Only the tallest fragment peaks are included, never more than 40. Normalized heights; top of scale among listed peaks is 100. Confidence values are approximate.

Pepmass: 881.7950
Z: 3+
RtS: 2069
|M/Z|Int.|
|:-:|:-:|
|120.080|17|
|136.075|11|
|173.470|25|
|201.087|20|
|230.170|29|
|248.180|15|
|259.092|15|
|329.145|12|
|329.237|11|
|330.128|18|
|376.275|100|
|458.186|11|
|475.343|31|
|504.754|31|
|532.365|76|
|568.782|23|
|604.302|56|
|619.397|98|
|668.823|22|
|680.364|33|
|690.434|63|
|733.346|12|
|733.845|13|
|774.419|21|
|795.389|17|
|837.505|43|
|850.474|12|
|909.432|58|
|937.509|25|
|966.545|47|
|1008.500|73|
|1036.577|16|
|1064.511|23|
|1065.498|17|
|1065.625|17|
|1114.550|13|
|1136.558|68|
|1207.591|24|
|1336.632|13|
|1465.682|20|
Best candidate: [+229.1629]-VYGMN[+0.9840]NVQAEELVEFASGVK[+229.1629]
Assignment confidence: probable, 95%
Mods: a TMT 6/10/11-plex tag on the N-terminus, deamidation on N5 and a TMT 6/10/11-plex tag on K20 | Precursor mass error: -1.4 ppm | Explained intensity: 73% | Bond coverage: 16 of 19 | Protein match: ATP synthase subunit alpha (CTHT_0073120, G0SHR7) | Residues: 82-101 | Taxon: Chaetomium thermophilum
Marked peaks: 120.080 -> imm F, 136.075 -> imm Y, 201.087 -> internal-AE, 230.170 -> intact tag, 259.092 -> internal-EE, 329.145 -> internal-N[+0.9840]NV, 329.237 -> b1, 330.128 -> internal-AEE, 376.275 -> y1, 458.186 -> internal-QAEE, 475.343 -> y2, 532.365 -> y3, 619.397 -> y4, 680.364 -> b4, 690.434 -> y5, 795.389 -> b5, 837.505 -> y6, 909.432 -> b6, 966.545 -> y7, 1008.500 -> b7, 1136.558 -> b8, 1207.591 -> b9, 1336.632 -> b10, 1465.682 -> b11

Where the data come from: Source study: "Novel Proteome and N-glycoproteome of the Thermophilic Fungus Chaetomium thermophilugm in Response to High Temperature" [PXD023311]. Species sampled: Thermochaetoides thermophila. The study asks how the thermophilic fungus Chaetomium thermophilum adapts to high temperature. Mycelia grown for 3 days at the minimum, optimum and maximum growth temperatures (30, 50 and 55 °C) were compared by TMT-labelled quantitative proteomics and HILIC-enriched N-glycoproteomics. Sample conditions: strain: CGMCC 3.17990; material: mycelium; medium: CCM medium; time: 3 days growth; temperature: 30, 50 and 55 °C mixed in one TMT set; fraction: 6. Digestion of the proteins employed trypsin. Acquisition: HCD on Q Exactive Plus.